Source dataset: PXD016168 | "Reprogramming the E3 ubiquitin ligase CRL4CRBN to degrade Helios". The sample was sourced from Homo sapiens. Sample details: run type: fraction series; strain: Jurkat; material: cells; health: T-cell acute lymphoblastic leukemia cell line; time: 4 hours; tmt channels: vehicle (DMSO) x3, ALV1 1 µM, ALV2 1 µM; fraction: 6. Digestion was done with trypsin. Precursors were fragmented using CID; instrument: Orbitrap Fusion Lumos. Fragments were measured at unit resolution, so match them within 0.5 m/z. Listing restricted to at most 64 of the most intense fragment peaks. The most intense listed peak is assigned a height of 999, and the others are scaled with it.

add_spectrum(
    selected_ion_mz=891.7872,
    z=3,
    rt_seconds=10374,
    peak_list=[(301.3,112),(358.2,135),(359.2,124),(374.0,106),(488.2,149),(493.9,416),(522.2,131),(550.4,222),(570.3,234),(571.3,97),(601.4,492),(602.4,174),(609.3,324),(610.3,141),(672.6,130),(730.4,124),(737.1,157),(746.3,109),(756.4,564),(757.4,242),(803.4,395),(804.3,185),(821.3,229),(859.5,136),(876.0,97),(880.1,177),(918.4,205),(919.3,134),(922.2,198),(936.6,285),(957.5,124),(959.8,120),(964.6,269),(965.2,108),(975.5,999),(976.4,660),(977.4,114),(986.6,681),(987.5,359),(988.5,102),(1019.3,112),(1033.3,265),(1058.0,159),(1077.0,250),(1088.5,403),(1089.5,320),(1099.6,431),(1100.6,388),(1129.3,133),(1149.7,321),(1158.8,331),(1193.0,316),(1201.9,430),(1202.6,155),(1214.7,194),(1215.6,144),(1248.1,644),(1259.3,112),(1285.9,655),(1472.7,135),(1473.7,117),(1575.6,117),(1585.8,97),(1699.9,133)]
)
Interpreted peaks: 359.2: y3, 522.2: y4, 609.3: y5, 746.3: y6, 374.0: y6 2+, 803.4: y7, 918.4: y8, 975.5: y9, 488.2: y9 2+, 1088.5: y10, 601.4: y11 2+, 730.4: y13 2+, 959.8: y17 2+, 1158.8: y21 2+, 358.2: b1, 570.3: b3, 756.4: b5, 986.6: b7, 493.9: b7 2+, 1099.6: b8, 550.4: b8 2+, 1214.7: b9, 672.6: b10 2+, 1472.7: b11, 737.1: b11 2+, 1585.8: b12, 964.6: b16 2+, 1033.3: b17 2+, 1077.0: b18 2+, 1201.9: b20 2+, 859.5: a6, 571.3: b3 isotope, 610.3: y5 isotope, 757.4: b5 isotope, 804.3: y7 isotope, 919.3: y8 isotope, 976.4: y9 isotope, 987.5: b7 isotope, 1089.5: y10 isotope, 1215.6: b9 isotope, 1473.7: b11 isotope
Candidate: [TMT6plex]-QVLGQ[Deamidated]MVIDEELLGDGHSYSPR
How sure: probable
Alternatives: [TMT6plex]-Q[Deamidated]VLGQMVIDEELLGDGHSYSPR, outside chance
Calculated mass: 2672.3319 Da
Share of listed intensity explained: 69%
From protein: Proteasome subunit beta type-4 (PSMB4, P28070)